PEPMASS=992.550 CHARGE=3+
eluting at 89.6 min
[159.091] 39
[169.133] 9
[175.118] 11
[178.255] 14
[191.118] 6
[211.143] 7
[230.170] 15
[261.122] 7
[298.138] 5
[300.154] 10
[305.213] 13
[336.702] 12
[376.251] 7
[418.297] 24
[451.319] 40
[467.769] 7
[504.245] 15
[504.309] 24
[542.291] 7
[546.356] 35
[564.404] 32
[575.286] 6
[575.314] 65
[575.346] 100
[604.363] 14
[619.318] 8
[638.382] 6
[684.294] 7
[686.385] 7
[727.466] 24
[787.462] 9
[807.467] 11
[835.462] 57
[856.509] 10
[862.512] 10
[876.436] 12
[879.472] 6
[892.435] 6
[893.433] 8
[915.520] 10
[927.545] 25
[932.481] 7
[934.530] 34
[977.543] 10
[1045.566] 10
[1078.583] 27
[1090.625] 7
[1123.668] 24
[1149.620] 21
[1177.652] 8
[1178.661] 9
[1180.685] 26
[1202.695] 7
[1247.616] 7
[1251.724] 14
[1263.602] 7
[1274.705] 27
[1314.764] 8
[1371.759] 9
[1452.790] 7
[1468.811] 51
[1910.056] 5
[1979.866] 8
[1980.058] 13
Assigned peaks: none made
Peptide: no confident match

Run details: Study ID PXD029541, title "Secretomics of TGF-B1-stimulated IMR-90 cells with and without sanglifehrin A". This sample is of Homo sapiens origin. Sample details: strain: IMR-90; material: lung fibroblast culture supernatant (secretome); method: TMT multiplexed, Orbitrap Fusion Lumos; extract: tryptic peptides. Enzyme used for proteolysis: trypsin.